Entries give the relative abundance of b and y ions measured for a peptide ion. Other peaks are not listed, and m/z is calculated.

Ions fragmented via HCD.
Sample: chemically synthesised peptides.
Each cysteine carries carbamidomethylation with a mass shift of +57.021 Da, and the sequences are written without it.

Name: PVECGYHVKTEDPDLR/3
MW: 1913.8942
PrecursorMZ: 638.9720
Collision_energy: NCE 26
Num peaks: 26
175.119 3 y1
197.128 32 b2
288.203 90 y2
326.171 11 b3
422.176 12 b7++
471.711 6 b8++
487.251 7 y8++
500.283 51 y4
535.758 14 b9++
536.785 8 y9++
586.282 7 b10++
605.315 5 y10++
615.310 8 y5
650.803 8 b11++
706.286 2 b6
708.317 64 b12++
715.357 9 y12++
744.352 3 y6
795.372 22 y13++
814.357 83 b14++
843.345 10 b7
845.400 23 y7
859.894 100 y14++
909.428 30 y15++
942.414 8 b8
973.495 10 y8

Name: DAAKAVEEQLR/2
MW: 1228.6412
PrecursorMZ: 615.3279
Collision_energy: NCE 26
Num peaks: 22
175.119 6 y1
187.071 13 b2
258.108 9 b3
288.203 2 y2
386.203 9 b4
387.211 1 y6++
416.262 6 y3
457.241 21 b5
486.777 40 y8++
522.296 31 y9++
545.304 13 y4
556.309 13 b6
557.814 25 y10++
674.347 33 y5
685.352 7 b7
773.415 54 y6
814.394 2 b8
844.452 100 y7
942.453 1 b9
972.547 13 y8
1043.584 4 y9
1055.537 2 b10

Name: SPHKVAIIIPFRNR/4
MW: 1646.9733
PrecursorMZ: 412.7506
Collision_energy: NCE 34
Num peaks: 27
175.119 16 y1
185.092 12 b2
275.161 1 b5++
289.162 3 y2
310.679 3 b6++
322.151 6 b3
345.196 100 y5++
367.221 3 b7++
401.738 54 y6++
423.763 1 b8++
442.950 1 y11+++
445.263 1 y3
450.246 3 b4
458.280 86 y7++
488.637 20 y12+++
491.961 2 b13+++
514.822 33 y8++
520.988 2 y13+++
550.340 35 y9++
592.331 2 y4
599.875 26 y10++
620.352 6 b6
663.922 16 y11++
689.384 23 y5
733.436 2 b7
802.468 3 y6
915.552 2 y7

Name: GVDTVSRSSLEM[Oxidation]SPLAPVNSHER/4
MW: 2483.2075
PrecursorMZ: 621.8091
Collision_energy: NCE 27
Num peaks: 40
157.097 37 b2
175.119 5 y1
272.124 16 b3
304.162 3 y2
373.172 13 b4
373.868 13 y10+++
402.879 5 y11+++
419.712 58 y7++
455.230 29 y8++
472.240 3 b5
501.764 5 b10++
511.773 3 y9++
528.253 5 y4
532.600 3 y14+++
559.272 5 b6
560.299 74 y10++
566.286 5 b11++
603.815 21 y11++
639.803 8 b12++
642.295 16 y5
671.665 21 y18+++
677.333 21 y12++
683.319 5 b13++
704.688 11 y19+++
715.373 5 b7
738.371 8 y20+++
741.364 8 y6
741.854 8 y13++
770.706 16 b22+++
776.713 50 y21+++
798.396 5 y14++
838.417 100 y7
889.437 8 b9
909.454 29 y8
1002.521 11 b10
1022.538 8 y9
1119.591 16 y10
1131.564 5 b11
1206.623 3 y11
1365.631 3 b13

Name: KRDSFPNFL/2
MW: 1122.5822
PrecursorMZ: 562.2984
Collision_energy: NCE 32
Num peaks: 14
132.102 11 y1
279.170 42 y2
285.203 4 b2
317.669 4 b5++
366.195 12 b6++
400.230 8 b3
423.217 31 b7++
487.262 9 b4
490.266 20 y4
496.751 36 b8++
634.331 68 b5
731.383 8 b6
845.426 100 b7
992.495 11 b8

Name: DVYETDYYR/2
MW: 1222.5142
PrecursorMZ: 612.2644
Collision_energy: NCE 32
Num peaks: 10
175.119 17 y1
215.103 32 b2
338.182 10 y2
378.166 7 b3
501.246 50 y3
505.217 1 y7++
616.273 24 y4
717.320 100 y5
846.363 74 y6
1009.426 99 y7

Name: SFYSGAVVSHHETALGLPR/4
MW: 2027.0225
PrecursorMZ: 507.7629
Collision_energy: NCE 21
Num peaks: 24
235.108 17 b2
272.172 3 y2
278.184 2 y5++
385.256 1 y3
398.171 2 b3
439.574 2 y12+++
442.277 11 y4
491.897 2 b14+++
496.276 1 y14+++
515.283 6 y15+++
544.294 16 y16+++
555.361 4 y5
565.807 2 y10++
598.648 100 y17+++
609.323 7 y11++
613.262 1 b6
626.398 1 y6
647.671 4 y18+++
658.857 9 y12++
708.391 4 y13++
737.341 6 b14++
772.421 8 y15++
815.937 5 y16++
822.394 2 b16++

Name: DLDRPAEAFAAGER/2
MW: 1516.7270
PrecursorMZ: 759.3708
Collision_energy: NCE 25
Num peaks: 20
175.119 19 y1
229.118 2 b2
304.162 2 y2
344.145 7 b3
500.246 20 b4
503.257 2 y5
509.751 3 y10++
579.283 3 b11++
587.802 84 y11++
645.315 3 y12++
650.326 2 y6
701.857 100 y13++
721.363 13 y7
797.379 10 b7
850.405 3 y8
1018.495 36 y10
1086.521 5 b10
1157.559 6 b11
1214.580 3 b12
1343.623 16 b13

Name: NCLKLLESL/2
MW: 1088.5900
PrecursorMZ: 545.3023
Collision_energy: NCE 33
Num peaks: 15
132.102 73 y1
219.134 100 y2
275.081 57 b2
348.177 4 y3
388.165 32 b3
461.261 2 y4
516.260 5 b4
574.345 2 y5
629.344 29 b5
702.440 23 y6
742.428 20 b6
815.524 26 y7
871.471 16 b7
958.503 8 b8
975.554 3 y8

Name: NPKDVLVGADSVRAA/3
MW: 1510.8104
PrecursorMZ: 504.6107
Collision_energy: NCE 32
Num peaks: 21
161.092 2 y2
212.103 2 b2
309.664 2 y6++
317.193 10 y3
340.198 3 b3
383.727 1 b7++
412.237 2 b8++
416.262 17 y4
423.227 1 y9++
455.225 8 b4
503.294 53 y5
554.293 33 b5
618.321 73 y6
667.377 64 b6
676.370 1 b13++
689.358 20 y7
699.391 1 y14++
746.379 100 y8
766.446 9 b7
823.467 8 b8
845.448 13 y9

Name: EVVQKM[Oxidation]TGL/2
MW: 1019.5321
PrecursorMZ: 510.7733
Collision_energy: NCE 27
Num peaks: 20
132.102 16 y1
189.123 26 y2
229.118 62 b2
290.171 9 y3
328.187 11 b3
347.184 17 y6++
396.718 81 y7++
416.715 2 b7++
437.206 9 y4
445.226 3 b8++
446.252 3 y8++
456.245 3 b4
565.301 79 y5
584.340 2 b5
693.360 80 y6
731.376 5 b6
792.428 100 y7
832.423 5 b7
889.445 7 b8
891.497 4 y8

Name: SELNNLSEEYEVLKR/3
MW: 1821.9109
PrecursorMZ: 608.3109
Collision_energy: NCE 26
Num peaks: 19
175.119 5 y1
217.082 52 b2
303.214 1 y2
330.166 5 b3
416.298 3 y3
515.366 3 y4
533.282 3 y8++
576.798 26 y9++
633.340 18 y10++
644.409 4 y5
671.336 1 b6
690.362 23 y11++
747.383 63 y12++
803.925 100 y13++
807.472 5 y6
868.447 3 y14++
936.515 5 y7
1065.557 4 y8
1152.589 11 y9

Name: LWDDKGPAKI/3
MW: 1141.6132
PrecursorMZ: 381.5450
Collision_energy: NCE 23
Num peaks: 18
132.102 6 y1
214.647 2 y4++
243.158 5 y5++
260.197 5 y2
300.171 10 b2
307.205 4 y6++
331.234 2 y3
364.719 12 y7++
415.198 3 b3
422.232 58 y8++
428.287 5 y4
485.308 12 y5
506.267 6 b9++
515.272 100 y9++
530.225 1 b4
613.403 2 y6
728.430 6 y7
843.457 7 y8